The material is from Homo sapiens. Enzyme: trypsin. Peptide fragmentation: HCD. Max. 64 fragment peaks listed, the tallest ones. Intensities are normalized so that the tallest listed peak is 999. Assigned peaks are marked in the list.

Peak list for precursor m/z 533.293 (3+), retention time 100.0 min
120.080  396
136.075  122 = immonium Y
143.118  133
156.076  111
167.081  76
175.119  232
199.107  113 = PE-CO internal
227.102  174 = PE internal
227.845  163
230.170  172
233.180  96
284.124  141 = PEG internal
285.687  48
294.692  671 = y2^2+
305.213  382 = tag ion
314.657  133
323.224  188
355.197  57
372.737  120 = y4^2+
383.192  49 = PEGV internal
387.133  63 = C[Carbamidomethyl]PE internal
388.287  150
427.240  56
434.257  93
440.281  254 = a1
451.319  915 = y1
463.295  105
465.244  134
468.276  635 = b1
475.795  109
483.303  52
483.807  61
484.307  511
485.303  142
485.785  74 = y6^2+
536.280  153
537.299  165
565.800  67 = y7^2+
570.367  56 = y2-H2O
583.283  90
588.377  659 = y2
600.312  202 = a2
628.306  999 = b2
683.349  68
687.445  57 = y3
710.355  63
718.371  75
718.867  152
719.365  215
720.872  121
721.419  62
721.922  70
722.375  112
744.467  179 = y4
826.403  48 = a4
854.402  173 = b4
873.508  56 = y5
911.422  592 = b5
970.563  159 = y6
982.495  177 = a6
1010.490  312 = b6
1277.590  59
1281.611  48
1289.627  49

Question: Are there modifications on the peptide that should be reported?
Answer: Yes, namely a TMTpro tag on the N-terminus, carbamidomethylation on C2 and a TMTpro tag on K8.

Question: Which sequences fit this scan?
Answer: [TMTpro]-YC[Carbamidomethyl]PEGVHK[TMTpro]
Estimated confidence: near certain

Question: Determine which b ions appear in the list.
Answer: b1, b2, b4, b5 and b6.

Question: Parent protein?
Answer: Serine/threonine-protein kinase VRK1 (VRK1, Q99986), residues 204 to 211.

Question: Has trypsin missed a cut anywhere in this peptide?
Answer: It has none.

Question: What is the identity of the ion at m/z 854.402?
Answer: m/z 854.402 is assigned as b4, that is, the first 4 residues (YCPE), charge 1+.